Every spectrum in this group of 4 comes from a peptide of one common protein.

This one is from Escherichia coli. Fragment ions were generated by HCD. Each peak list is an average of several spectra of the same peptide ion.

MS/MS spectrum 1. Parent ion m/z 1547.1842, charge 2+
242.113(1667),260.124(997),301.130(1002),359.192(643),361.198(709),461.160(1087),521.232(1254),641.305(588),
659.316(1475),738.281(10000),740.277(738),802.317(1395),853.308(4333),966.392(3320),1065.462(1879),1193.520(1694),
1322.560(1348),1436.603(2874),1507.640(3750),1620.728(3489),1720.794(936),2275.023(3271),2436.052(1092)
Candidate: TSAVNWC(cam)PNDQTVLANEQVIDGC(cam)C(cam)WR
Confidence: 0.99
Not ruled out: none
Identified fragments:
- b3-H2O, 242.113
- b3, 260.124
- NW internal, 301.130
- b4, 359.192
- y2, 361.198
- NWC(cam) internal, 461.160
- y3, 521.232
- b6-H2O, 641.305
- b6, 659.316
- y5, 738.281
- b7-NH3, 802.317
- y6, 853.308
- y7, 966.392
- y8, 1065.462
- y9, 1193.520
- y10, 1322.560
- y11, 1436.603
- y12, 1507.640
- y13, 1620.728
- y19, 2275.023

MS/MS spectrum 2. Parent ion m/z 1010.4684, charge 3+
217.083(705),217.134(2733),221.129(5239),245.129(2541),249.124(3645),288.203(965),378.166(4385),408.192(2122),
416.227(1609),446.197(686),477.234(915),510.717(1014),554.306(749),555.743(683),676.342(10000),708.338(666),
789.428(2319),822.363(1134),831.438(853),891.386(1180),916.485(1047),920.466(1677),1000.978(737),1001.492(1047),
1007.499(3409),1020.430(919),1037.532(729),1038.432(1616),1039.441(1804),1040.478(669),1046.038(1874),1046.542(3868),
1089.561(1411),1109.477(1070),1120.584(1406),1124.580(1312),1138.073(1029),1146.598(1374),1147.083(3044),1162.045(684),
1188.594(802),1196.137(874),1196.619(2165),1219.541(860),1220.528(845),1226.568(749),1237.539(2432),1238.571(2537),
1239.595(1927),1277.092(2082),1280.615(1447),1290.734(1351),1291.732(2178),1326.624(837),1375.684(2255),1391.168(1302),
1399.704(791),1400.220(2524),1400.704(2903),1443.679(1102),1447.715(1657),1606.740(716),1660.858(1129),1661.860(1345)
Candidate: TFEVTEDESKEKYYC(cam)LSMLPYPSGR
Confidence: 0.99
Not ruled out: none
Identified fragments:
- ES internal, 217.083
- ML-CO internal, 217.134
- a2, 221.129
- ML internal, 245.129
- b2, 249.124
- b3, 378.166
- y4, 416.227
- b4, 477.234
- y6, 676.342
- y7, 789.428
- b7, 822.363
- y8, 920.466
- y9, 1007.499
- b9-H2O, 1020.430
- b9, 1038.432
- b9 isotope, 1039.441
- y10, 1120.584
- y19^2+, 1162.045
- y20^2+, 1226.568
- y21^2+, 1277.092
- y11, 1280.615
- y22^2+, 1326.624
- y12, 1443.679
- y13, 1606.740

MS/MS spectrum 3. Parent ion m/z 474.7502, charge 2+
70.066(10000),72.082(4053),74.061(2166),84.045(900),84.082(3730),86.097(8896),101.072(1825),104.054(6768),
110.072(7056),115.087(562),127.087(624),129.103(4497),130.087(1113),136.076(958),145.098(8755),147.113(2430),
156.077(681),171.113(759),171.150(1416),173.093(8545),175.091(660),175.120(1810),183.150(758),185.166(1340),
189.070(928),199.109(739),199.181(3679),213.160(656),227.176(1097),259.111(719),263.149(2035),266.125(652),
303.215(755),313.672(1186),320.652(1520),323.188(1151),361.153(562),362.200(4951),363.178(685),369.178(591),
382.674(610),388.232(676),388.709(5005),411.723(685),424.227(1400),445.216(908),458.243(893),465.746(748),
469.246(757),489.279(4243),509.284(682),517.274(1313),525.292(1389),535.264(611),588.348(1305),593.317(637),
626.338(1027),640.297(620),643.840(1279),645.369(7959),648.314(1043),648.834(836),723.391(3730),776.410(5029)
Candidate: TAMGVGERK
Confidence: 0.99
Not ruled out: none
Identified fragments:
- immonium V, 72.082
- a1, 74.061
- immonium E-H2O, 84.045
- immonium K-NH3, 84.082
- immonium M, 104.054
- y1-H2O, 129.103
- y1-NH3, 130.087
- a2, 145.098
- y1, 147.113
- b2, 173.093
- MG internal, 189.070
- y2, 303.215
- y6^2+, 323.188
- b4, 361.153
- y7^2+, 388.709
- y8^2+, 424.227
- parent-H2O^2+, 465.746
- y4, 489.279
- y5, 588.348
- y6, 645.369
- y7, 776.410

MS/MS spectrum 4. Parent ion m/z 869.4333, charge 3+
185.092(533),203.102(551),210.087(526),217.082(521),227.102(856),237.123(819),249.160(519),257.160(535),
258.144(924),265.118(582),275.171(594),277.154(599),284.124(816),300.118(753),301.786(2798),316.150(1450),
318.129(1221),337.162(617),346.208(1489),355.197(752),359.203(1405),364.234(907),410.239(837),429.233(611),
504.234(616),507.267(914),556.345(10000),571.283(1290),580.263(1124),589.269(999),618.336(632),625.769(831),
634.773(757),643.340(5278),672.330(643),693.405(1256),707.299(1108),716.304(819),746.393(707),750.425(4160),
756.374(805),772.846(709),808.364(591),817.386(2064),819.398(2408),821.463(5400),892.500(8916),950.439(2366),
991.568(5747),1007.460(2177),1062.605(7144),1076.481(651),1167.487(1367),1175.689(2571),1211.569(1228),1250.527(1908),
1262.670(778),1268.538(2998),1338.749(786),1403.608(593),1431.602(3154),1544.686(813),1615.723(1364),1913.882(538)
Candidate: TTRPDTFMGC(cam)TYLAVAAGHPLAQK
Confidence: 0.99
Not ruled out: none
Identified fragments:
- b2-H2O, 185.092
- b2, 203.102
- DT internal, 217.082
- TY-CO internal, 237.123
- YL-CO internal, 249.160
- y2-H2O, 257.160
- y2-NH3, 258.144
- TY internal, 265.118
- y2, 275.171
- YL internal, 277.154
- AAGH internal, 337.162
- y3, 346.208
- b3, 359.203
- PLAQ internal, 410.239
- b9^2+, 504.234
- y5, 556.345
- b5, 571.283
- b11-H2O^2+, 625.769
- b11^2+, 634.773
- b6, 672.330
- y6, 693.405
- b12-H2O^2+, 707.299
- b12^2+, 716.304
- y7, 750.425
- b13^2+, 772.846
- b14^2+, 808.364
- b7, 819.398
- y8, 821.463
- y9, 892.500
- b8, 950.439
- y10, 991.568
- b9, 1007.460
- y11, 1062.605
- b10, 1167.487
- y12, 1175.689
- b11-H2O, 1250.527
- b11, 1268.538
- y13, 1338.749
- a12, 1403.608
- b12, 1431.602
- b13, 1544.686
- b14, 1615.723
- b18, 1913.882

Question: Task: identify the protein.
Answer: Leucine--tRNA ligase (leuS, P07813).

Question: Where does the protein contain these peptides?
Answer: TFEVTEDESKEKYYCLSMLPYPSGR (23-47), TSAVNWCPNDQTVLANEQVIDGCCWR (153-178), TTRPDTFMGCTYLAVAAGHPLAQK (247-270), TAMGVGERK (404-412).

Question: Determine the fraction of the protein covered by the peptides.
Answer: Of the 860 residues in the protein, the peptides cover 84, or 10%.